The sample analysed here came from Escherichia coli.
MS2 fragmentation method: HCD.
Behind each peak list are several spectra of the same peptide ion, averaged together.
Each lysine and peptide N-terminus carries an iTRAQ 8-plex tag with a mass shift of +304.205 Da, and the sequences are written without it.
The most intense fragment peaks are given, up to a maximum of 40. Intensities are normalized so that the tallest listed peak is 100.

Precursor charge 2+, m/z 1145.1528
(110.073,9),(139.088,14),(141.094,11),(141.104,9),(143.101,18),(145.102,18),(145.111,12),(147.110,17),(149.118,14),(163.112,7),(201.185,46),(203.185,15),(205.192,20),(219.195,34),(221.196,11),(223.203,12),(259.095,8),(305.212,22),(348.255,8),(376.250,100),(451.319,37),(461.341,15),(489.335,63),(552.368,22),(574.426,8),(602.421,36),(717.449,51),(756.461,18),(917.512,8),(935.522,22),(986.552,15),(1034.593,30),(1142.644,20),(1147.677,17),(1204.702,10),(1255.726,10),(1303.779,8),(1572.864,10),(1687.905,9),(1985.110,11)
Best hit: ALLN[+0.9840]SMVIGVTEGFTK
Estimated confidence: 99%
Molecular formula: C89[13C]14H173N23[15N]2O30S | From protein: Large ribosomal subunit protein uL6 (rplF, P0AG55) | Organism: Escherichia coli
Labelled peaks: 305.21: cleaved tag, 348.26: a1, 376.25: b1, 451.32: y1, 461.34: a2, 489.34: b2, 552.37: y2, 574.43: a3, 602.42: b3, 717.45: b4, 756.46: y4, 917.51: b6-18, 935.52: b6, 986.55: y6, 1034.59: b7, 1142.64: y8, 1147.68: b8, 1204.70: b9, 1255.73: y9, 1303.78: b10, 1572.86: y12, 1687.91: y13